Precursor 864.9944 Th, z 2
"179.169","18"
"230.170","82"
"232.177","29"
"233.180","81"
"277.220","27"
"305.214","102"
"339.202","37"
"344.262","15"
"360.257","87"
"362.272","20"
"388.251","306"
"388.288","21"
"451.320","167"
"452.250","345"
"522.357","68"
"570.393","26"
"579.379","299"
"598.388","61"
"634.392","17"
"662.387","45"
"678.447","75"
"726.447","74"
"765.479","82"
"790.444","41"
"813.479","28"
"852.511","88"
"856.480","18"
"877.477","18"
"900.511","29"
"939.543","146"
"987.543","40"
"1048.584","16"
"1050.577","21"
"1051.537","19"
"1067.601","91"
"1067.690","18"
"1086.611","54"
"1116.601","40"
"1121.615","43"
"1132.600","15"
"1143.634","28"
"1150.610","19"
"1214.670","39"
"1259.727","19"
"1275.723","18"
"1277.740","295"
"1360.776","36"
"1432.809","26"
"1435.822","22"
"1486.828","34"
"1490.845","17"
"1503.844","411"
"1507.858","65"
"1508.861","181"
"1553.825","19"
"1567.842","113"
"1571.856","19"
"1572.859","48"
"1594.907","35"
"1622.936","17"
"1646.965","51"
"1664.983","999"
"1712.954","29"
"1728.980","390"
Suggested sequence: (tmtpro)-M(ox)PLQSSSVGAK(tmtpro)
P(correct): 99%
Chemical formula: C62[13C]14H131N15[15N]4O23S
Monoisotopic mass: 1727.9737 Da
Precursor mass error: +0.3 ppm
Share of listed intensity explained: 48%
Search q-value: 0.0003
Order taken from the database: P2-L3
Fragment annotation:
"179.169","18" <?>
"230.170","82" <?>
"232.177","29" <?>
"233.180","81" <?>
"277.220","27" <?>
"305.214","102" <tag ion>
"339.202","37" <internal-PLQ>
"344.262","15" <?>
"360.257","87" <?>
"362.272","20" <?>
"388.251","306" <?>
"388.288","21" <?>
"451.320","167" <y1>
"452.250","345" <b1>
"522.357","68" <y2>
"570.393","26" <?>
"579.379","299" <y3>
"598.388","61" <b3-CH4SO>
"634.392","17" <a3>
"662.387","45" <b3>
"678.447","75" <y4>
"726.447","74" <b4-CH4SO>
"765.479","82" <y5>
"790.444","41" <b4>
"813.479","28" <b5-CH4SO>
"852.511","88" <y6>
"856.480","18" <prec-NH3²⁺>
"877.477","18" <b5>
"900.511","29" <b6-CH4SO>
"939.543","146" <y7>
"987.543","40" <b7-CH4SO>
"1048.584","16" <?>
"1050.577","21" <y8-NH3>
"1051.537","19" <b7>
"1067.601","91" <y8>
"1067.690","18" <?>
"1086.611","54" <b8-CH4SO>
"1116.601","40" <?>
"1121.615","43" <?>
"1132.600","15" <b8-H2O>
"1143.634","28" <b9-CH4SO>
"1150.610","19" <b8>
"1214.670","39" <b10-CH4SO>
"1259.727","19" <y10-H2O>
"1275.723","18" <?>
"1277.740","295" <y10>
"1360.776","36" <?>
"1432.809","26" <?>
"1435.822","22" <?>
"1486.828","34" <?>
"1490.845","17" <?>
"1503.844","411" <?>
"1507.858","65" <?>
"1508.861","181" <?>
"1553.825","19" <?>
"1567.842","113" <?>
"1571.856","19" <?>
"1572.859","48" <?>
"1594.907","35" <?>
"1622.936","17" <?>
"1646.965","51" <?>
"1664.983","999" <?>
"1712.954","29" <?>
"1728.980","390" <prec>

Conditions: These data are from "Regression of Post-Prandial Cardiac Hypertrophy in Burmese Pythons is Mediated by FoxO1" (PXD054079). Sample: Python bivittatus. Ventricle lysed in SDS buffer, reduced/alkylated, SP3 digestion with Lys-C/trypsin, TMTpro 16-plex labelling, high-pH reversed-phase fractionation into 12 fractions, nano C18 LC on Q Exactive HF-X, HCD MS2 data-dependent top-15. Protein digestion was performed with trypsin. MS/MS acquired on Q Exactive HF-X. Where isotope peaks gave a fragment's charge, it was converted to its singly charged m/z.